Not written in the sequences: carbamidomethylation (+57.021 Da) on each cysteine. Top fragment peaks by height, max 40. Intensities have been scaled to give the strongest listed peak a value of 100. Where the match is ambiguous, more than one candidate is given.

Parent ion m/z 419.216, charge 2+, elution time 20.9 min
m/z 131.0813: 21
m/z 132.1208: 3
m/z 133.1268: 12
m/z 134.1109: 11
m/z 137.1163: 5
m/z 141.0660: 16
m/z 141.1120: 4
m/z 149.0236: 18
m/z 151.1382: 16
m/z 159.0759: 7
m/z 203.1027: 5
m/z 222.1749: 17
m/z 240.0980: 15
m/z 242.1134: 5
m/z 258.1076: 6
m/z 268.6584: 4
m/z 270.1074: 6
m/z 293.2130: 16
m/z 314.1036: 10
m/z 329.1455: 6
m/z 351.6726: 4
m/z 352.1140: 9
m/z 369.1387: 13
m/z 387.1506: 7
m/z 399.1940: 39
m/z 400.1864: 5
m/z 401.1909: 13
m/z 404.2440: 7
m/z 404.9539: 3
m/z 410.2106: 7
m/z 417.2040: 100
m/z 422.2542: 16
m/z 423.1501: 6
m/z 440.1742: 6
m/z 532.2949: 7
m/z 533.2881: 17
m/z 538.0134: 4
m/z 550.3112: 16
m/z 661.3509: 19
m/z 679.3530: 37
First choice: GTEQEAAK[Label:2H(4)] (firm, 99%)
Modifications: a SILAC label on K8 | Explained intensity: 55% | Source protein: Thyroid hormone receptor-associated protein 3 (THRAP3, Q9Y2W1) | Residues: 661-668 | Taxon: Homo sapiens | Observed mass: 836.417 Da | Order taken from the database: G1-T2
Assigned peaks:
679.35  y6
131.08  a2
661.35  y6-H2O
533.29  y5-NH3
222.17  y2
151.14  y1
422.25  y4
550.31  y5
141.07  b2-H2O
293.21  y3
240.10  internal EQ-H2O
369.14  internal EQE-H2O
133.13  y1-H2O
134.11  y1-NH3
159.08  b2
404.24  y4-H2O
410.21  prec-H2O^2+
532.29  y5-H2O
387.15  internal EQE
258.11  internal EQ
270.11  b3-H2O
329.15  internal QEA

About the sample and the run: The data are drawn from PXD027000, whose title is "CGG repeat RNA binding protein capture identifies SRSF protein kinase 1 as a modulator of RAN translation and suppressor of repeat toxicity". The sample was obtained from Homo sapiens. Conditions of this sample: strain: HEK293T; material: cells; extract: FLAG pull-down of PP7-tagged RNA. Enzyme used for proteolysis: trypsin. The instrument in this experiment was Orbitrap Fusion; ions were fragmented by HCD.